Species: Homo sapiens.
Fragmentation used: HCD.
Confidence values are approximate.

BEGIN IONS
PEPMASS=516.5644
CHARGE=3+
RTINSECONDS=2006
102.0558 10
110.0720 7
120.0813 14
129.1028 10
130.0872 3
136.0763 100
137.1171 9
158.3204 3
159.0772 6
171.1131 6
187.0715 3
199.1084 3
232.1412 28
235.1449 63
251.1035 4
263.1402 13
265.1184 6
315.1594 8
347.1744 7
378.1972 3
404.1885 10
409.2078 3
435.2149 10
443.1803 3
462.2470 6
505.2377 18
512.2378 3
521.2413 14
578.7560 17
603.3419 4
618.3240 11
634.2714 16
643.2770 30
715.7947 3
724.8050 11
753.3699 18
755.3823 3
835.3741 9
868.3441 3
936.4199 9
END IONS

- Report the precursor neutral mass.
  Result 1546.671 Da; calc: (m/z − 1.00728) × 3.

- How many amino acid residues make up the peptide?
  15 residues in total.

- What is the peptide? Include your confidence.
  - VYEDGDGGHLTGN[Deamidated]GR (almost certain)

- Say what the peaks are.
  - y2, 232.1412
- y4, 404.1885
- y5, 505.2377
- y6, 618.3240
- y7, 755.3823
- y7++, 378.1972
- y9++, 435.2149
- y11++, 521.2413
- y12++, 578.7560
- y13++, 643.2770
- y14++, 724.8050
- b2, 263.1402
- y11-H2O++, 512.2378
- y13-H2O++, 634.2714
- a2, 235.1449
- internal-TG, 159.0772
- imm E, 102.0558
- imm H, 110.0720
- imm Y, 136.0763

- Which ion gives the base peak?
  At m/z 136.0763: imm Y, corresponding to the immonium ion of tyrosine.